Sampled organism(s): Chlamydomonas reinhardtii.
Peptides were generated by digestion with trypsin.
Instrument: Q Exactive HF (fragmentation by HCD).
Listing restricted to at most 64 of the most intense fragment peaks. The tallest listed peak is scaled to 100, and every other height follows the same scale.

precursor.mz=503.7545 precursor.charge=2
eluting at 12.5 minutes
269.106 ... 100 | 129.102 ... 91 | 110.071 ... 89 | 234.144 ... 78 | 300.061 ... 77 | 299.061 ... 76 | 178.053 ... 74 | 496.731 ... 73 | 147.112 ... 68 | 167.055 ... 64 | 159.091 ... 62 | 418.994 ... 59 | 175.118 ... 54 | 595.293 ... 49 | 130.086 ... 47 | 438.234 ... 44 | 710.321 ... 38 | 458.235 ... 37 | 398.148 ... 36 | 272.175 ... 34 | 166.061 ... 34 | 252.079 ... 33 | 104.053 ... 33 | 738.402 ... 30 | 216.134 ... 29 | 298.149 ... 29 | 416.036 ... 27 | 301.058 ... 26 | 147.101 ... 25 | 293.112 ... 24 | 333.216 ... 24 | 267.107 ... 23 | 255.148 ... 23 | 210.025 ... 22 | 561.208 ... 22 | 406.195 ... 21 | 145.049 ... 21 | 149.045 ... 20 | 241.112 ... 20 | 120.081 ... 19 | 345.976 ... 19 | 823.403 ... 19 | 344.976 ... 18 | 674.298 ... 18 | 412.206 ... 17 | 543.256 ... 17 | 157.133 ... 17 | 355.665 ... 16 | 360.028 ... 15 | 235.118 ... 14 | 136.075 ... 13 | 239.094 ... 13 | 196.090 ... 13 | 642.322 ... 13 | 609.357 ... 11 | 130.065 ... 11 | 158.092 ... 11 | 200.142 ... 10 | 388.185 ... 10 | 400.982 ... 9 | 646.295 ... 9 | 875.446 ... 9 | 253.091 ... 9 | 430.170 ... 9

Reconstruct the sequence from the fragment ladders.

With m/z 503.7545 and charge 2+, the precursor has a neutral mass of 1005.494 Da.

Here is the y series, read from the C-terminus and starting from water plus a proton (19.018):
y1 147.112: +128.094 = K
y2 234.144: +87.032 = S
y3 333.216: +99.072 = V
y5 609.357: +276.141 = a gap that fits L/I + Y (order open)
y6 738.402: +129.045 = E
Final y -> MH+: 268.10 = a gap that fits H + M (order open)

Series: b; read from: N-terminus; start: a proton (1.007):
b2 269.106: +268.099 = a gap that fits H + M (order open)
b3 398.148: +129.042 = E
b4 561.208: +163.060 = Y
b5 674.298: +113.090 = L/I
From the final b ion to the full peptide (MH+, water subtracted): 314.19 = a gap that fits K + W (order open)

Sequence with mass gaps: <gap 268.099>EYLVSK. Any L could be I.

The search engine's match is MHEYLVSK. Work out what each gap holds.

268.099 = MH (calculated 268.099)
Peptide mass: 1005.495 Da (calculated).

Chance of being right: 99%
Assigned peaks: 269.11 b2 | 129.10 y1-H2O | 110.07 imm H | 234.14 y2 | 147.11 y1 | 130.09 y1-NH3 | 438.23 y7^2+ | 398.15 b3 | 104.05 imm M | 738.40 y6 | 216.13 y2-H2O | 333.22 y3 | 561.21 b4 | 406.20 int EYL | 241.11 a2 | 674.30 b5 | 543.26 int HEYL | 136.08 imm Y | 609.36 y5 | 388.19 int EYL-H2O | 430.17 int HEY